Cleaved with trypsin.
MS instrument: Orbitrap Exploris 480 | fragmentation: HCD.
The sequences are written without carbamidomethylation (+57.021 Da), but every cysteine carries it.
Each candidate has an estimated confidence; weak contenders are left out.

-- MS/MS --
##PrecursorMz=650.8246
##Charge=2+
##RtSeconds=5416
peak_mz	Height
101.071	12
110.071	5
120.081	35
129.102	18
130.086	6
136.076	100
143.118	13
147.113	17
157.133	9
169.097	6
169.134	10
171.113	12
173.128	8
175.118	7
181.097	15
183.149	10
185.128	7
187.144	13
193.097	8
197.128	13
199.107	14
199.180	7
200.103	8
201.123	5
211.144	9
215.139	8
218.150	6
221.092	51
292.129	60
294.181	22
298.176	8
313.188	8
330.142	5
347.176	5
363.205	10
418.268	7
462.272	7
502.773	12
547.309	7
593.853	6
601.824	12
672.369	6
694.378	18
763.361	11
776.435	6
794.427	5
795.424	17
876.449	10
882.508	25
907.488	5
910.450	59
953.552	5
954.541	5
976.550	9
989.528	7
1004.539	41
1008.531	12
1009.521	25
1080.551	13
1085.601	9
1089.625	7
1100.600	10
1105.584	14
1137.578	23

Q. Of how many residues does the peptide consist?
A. Peptide length = 12 residues.

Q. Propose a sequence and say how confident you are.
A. YGAVDTFESLAK [0.99]

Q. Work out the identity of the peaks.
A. 136.076 (imm Y); 292.129 (b3); 910.450 (y8); 221.092 (b2); 120.081 (imm F); 1009.521 (y9); 1137.578 (y11); 129.102 (y1-H2O); 694.378 (y6); 147.113 (y1); 795.424 (y7); 1080.551 (y10); 143.118 (internal AV-CO); 171.113 (internal AV); 157.133 (internal LA-CO); 193.097 (a2); 418.268 (y4); 547.309 (y5); 185.128 (internal LA); 130.086 (y1-NH3); 218.150 (y2); 201.123 (y2-NH3)
Another precursor seems to contribute: VPTPNVSVVDFK/2 at m/z 651.36, with 197.128 (b2); 294.181 (y2); 298.176 (b3); 907.488 (y8); 1004.539 (y9); 1008.531 (b10); 1105.584 (y10)